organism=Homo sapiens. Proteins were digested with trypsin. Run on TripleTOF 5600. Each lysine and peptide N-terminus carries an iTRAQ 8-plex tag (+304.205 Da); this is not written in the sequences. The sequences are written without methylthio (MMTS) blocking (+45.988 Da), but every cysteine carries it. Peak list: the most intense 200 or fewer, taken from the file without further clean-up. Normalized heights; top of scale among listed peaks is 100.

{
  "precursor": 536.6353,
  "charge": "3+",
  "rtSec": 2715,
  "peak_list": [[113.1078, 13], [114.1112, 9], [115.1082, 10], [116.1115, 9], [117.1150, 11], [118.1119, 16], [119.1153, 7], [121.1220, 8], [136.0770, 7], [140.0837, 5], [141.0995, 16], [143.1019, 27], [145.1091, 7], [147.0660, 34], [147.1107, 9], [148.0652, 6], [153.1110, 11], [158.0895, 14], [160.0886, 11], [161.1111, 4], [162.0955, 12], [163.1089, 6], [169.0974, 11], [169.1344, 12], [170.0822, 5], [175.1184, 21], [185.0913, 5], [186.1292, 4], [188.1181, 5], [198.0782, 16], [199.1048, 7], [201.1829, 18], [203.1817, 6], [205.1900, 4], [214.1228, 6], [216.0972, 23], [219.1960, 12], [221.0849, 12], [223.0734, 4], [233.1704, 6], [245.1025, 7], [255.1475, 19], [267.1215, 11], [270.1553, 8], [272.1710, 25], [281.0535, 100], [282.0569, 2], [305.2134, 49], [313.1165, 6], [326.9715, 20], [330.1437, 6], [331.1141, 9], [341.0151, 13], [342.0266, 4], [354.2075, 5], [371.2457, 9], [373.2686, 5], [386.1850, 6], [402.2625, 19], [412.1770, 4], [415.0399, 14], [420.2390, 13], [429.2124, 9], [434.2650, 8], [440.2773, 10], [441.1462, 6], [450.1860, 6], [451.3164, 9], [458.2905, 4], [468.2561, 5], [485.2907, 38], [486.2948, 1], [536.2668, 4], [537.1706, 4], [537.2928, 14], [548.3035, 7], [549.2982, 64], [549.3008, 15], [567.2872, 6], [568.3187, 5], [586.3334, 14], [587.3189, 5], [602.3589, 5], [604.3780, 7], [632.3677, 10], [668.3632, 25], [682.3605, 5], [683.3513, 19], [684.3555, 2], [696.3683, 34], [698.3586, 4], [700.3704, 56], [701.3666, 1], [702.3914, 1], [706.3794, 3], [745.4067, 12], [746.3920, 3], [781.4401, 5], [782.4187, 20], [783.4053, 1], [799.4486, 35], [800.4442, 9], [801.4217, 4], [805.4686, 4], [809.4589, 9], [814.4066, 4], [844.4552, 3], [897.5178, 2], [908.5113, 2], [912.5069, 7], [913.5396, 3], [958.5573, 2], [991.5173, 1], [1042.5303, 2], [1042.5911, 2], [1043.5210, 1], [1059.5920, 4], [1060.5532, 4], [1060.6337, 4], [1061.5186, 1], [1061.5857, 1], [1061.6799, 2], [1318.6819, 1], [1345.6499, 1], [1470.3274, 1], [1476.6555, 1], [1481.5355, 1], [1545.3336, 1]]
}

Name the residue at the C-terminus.
Arginine [R].

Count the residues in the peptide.
A total of 11 residues.

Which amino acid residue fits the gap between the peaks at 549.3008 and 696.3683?
A residue mass of 147.0684, that of phenylalanine (F), matches the observed gap of 147.0675.

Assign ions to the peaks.
mz,ion
175.1184,y1 +R
272.1710,y2 +P
371.2457,y3 +V
485.2907,y4 +N
586.3334,y5 +T
700.3704,y6 +N
799.4486,y7 +V
912.5069,y8 +I
1059.5920,y9 +F
402.2625,b1 +P
549.3008,b2 +M[+15.9949]
696.3683,b3 +F
809.4589,b4 +I
908.5113,b5 +V
158.0895,y1-NH3
255.1475,y2-NH3
354.2075,y3-NH3
468.2561,y4-NH3
568.3187,y5-H2O
682.3605,y6-H2O
683.3513,y6-NH3
781.4401,y7-H2O
782.4187,y7-NH3
632.3677,b3-CH4SO
668.3632,a3
305.2134,whole tag
113.1078,tag reporter
114.1112,tag reporter
115.1082,tag reporter
116.1115,tag reporter
117.1150,tag reporter
118.1119,tag reporter
119.1153,tag reporter
121.1220,tag reporter
486.2948,y4 13C
684.3555,y6-NH3 13C

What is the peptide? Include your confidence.
1. PM[+15.9949]FIVNTNVPR, probability 99%

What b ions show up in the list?
b1, b2, b3, b4 and b5.

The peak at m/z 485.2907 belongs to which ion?
The ion y4 accounts for m/z 485.2907: the last 4 residues (NVPR), charge 1+.